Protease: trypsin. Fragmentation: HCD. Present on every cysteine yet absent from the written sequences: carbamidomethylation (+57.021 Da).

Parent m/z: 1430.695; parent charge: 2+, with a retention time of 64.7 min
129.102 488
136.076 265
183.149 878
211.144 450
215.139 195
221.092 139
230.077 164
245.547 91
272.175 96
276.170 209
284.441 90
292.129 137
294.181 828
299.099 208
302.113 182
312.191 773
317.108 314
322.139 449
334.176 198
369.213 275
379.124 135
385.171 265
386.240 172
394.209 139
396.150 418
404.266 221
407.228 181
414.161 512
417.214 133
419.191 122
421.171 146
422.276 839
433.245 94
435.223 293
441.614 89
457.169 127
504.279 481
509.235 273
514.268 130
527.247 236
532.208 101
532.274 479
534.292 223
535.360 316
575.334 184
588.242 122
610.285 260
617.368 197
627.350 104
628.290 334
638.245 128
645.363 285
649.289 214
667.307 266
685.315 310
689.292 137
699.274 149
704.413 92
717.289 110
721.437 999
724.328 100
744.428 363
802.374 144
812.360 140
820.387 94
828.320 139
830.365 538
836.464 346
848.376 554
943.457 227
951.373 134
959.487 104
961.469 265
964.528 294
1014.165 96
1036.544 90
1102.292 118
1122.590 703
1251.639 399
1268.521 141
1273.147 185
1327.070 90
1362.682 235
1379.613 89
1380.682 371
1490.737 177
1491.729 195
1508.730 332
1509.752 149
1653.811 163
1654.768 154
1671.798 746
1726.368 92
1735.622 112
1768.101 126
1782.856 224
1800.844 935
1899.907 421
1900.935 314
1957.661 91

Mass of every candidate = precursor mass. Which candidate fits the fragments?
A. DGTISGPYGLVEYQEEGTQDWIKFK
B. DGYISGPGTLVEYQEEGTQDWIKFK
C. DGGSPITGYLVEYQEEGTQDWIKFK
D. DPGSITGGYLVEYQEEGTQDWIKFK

C, namely DGGSPITGYLVEYQEEGTQDWIKFK.

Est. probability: 0.99
Fragment matches: 294.181 = y_2, 422.276 = y_3, 535.360 = y_4, 721.437 = y_5, 836.464 = y_6, 964.528 = y_7, 1122.590 = y_9, 1251.639 = y_10, 1380.682 = y_11, 1508.730 = y_12, 1671.798 = y_13, 1800.844 = y_14, 1899.907 = y_15, 230.077 = b_3, 317.108 = b_4, 414.161 = b_5, 527.247 = b_6, 628.290 = b_7, 685.315 = b_8, 848.376 = b_9, 961.469 = b_10, 129.102 = y_1-H2O, 276.170 = y_2-H2O, 404.266 = y_3-H2O, 704.413 = y_5-NH3, 1362.682 = y_11-H2O, 1490.737 = y_12-H2O, 1654.768 = y_13-NH3, 299.099 = b_4-H2O, 396.150 = b_5-H2O, 509.235 = b_6-H2O, 610.285 = b_7-H2O, 667.307 = b_8-H2O, 830.365 = b_9-H2O, 943.457 = b_10-H2O, 820.387 = a_9, 183.149 = int(PI-CO), 211.144 = int(PI), 215.139 = int(IT), 221.092 = int(GY), 292.129 = int(YQ), 302.113 = int(DW), 312.191 = int(PIT), 322.139 = int(TGY), 334.176 = int(GYL), 369.213 = int(PITG), 421.171 = int(EYQ), 433.245 = int(GYLV), 435.223 = int(ITGY), 532.274 = int(PITGY), 575.334 = int(WIKF), 645.363 = int(PITGYL), 136.076 = imm. Y, 1491.729 = y_12-H2O M+1